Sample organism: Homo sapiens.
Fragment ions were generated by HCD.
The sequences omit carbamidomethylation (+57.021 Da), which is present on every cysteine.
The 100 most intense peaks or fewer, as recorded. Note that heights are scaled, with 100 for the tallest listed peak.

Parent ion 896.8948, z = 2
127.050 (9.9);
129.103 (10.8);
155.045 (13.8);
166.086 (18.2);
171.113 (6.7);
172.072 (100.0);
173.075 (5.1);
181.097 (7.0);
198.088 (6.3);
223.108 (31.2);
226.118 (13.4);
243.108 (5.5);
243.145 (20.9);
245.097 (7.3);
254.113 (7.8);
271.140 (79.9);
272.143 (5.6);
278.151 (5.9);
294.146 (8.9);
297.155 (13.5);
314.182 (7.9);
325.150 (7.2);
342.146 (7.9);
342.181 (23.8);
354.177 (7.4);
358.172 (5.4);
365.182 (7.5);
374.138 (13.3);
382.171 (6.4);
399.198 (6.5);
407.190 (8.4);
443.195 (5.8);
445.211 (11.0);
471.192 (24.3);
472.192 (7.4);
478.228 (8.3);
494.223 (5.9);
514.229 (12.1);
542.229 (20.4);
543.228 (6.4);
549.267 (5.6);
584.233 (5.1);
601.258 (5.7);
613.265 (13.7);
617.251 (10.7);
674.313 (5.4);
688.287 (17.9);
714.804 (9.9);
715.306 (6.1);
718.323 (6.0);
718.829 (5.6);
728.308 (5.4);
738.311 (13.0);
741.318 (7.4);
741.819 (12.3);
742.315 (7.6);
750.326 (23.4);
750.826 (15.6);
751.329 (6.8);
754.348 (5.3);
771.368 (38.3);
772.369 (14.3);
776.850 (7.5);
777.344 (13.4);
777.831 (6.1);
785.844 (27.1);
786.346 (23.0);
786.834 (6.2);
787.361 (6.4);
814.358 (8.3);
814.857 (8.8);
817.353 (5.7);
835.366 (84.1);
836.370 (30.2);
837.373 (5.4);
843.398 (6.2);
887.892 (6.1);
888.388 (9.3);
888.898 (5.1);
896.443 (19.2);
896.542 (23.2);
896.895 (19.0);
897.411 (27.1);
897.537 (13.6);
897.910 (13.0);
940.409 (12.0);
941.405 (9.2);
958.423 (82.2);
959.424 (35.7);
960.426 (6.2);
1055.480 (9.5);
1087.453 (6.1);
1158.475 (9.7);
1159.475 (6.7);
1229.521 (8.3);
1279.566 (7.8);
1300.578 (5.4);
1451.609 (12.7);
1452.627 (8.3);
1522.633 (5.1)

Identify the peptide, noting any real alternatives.
GNVAGDSKNDPPM[Oxidation]EAAGF [very strong]

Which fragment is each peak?
y1: 166.086
y2: 223.108
y3: 294.146
y4: 365.182
y5: 494.223
y7: 738.311
y8: 835.366
y12: 1279.566
y14: 1451.609
y15: 1522.633
b2: 172.072
b3: 271.140
b4: 342.181
b5: 399.198
b6: 514.229
b7: 601.258
b9: 843.398
b10: 958.423
b11: 1055.480
b14++: 714.804
b15++: 750.326
b16++: 785.844
b17++: 814.358
y7-CH4SO: 674.313
y8-CH4SO: 771.368
y8-H2O: 817.353
b2-NH3: 155.045
b3-NH3: 254.113
b4-NH3: 325.150
b5-NH3: 382.171
b7-NH3: 584.233
b10-H2O: 940.409
b15-H2O++: 741.318
b15-NH3++: 741.819
a3: 243.145
a4: 314.182
prec-H2O++: 887.892
prec-NH3++: 888.388
prec++: 896.895
internal-VA: 171.113
internal-PM[Oxidation]: 245.097
internal-PPM[Oxidation]: 342.146
internal-KND: 358.172
internal-PM[Oxidation]E: 374.138
internal-PPM[Oxidation]E: 471.192
internal-PPM[Oxidation]EA: 542.229
internal-PPM[Oxidation]EAA: 613.265
b2 M+1: 173.075
b3 M+1: 272.143
internal-PPM[Oxidation]E M+1: 472.192
internal-PPM[Oxidation]EA M+1: 543.228
b14++ M+1: 715.306
b15-NH3++ M+1: 742.315
b15++ M+1: 750.826
b15++ M+2: 751.329
y8-CH4SO M+1: 772.369
b16++ M+1: 786.346
b17++ M+1: 814.857
y8 M+1: 836.370
y8 M+2: 837.373
b10-H2O M+1: 941.405
b10 M+1: 959.424
b10 M+2: 960.426

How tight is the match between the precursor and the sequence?
m/z calculated: 896.8940. Resulting error: +0.9 ppm.

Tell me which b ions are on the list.
b2, b3, b4, b5, b6, b7, b9, b10, b11, b14, b15, b16 and b17.

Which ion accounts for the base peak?
Ion: b2. m/z: 172.072. Corresponds to the first 2 residues (GN), charge 1+.

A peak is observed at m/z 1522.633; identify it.
You are looking at y15 at m/z 1522.633, which corresponds to the last 15 residues (AGDSKNDPPMEAAGF), charge 1+.